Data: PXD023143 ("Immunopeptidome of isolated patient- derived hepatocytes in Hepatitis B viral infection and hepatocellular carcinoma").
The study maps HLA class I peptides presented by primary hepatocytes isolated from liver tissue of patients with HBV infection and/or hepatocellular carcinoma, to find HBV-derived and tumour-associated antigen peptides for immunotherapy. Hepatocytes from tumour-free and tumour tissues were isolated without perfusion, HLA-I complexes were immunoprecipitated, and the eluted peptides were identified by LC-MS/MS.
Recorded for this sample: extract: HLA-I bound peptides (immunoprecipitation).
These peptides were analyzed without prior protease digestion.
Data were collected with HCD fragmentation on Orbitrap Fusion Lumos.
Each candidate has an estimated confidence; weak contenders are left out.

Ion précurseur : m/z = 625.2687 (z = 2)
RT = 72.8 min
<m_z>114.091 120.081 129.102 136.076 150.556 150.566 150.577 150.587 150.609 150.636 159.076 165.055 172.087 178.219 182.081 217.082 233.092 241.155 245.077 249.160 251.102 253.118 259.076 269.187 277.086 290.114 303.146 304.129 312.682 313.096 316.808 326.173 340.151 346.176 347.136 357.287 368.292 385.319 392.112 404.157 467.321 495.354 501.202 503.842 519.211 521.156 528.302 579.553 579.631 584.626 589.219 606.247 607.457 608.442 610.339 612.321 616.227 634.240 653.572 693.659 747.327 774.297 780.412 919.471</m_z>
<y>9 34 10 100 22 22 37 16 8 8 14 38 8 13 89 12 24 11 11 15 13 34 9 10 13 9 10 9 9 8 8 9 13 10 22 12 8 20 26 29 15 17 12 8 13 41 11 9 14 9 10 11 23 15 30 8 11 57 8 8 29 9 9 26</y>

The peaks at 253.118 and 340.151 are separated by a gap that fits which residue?
The residue matching the gap of 87.033 is serine (S), residue mass 87.032.

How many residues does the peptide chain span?
The peptide has 10 residues.

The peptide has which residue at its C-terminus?
That is tyrosine (Y).

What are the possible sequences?
DEM(ox)ELLYSAY [confident]

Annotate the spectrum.
136.076 is Y immonium, 182.081 is y1, 634.240 is b5, 521.156 is b4, 253.118 is y2, 747.327 is b6, 392.112 is b3, 340.151 is y3, 519.211 is int EM(ox)EL, 217.082 is a2, 606.247 is a5, 245.077 is b2, 616.227 is b5-H2O

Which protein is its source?
Bromodomain-containing protein 9 (BRD9, Q9H8M2), residues 404 to 413.

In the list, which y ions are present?
y1, y2 and y3.

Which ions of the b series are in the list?
b2, b3, b4, b5 and b6.

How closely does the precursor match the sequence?
Using the theoretical m/z of 625.2683, one obtains an error of +0.7 ppm.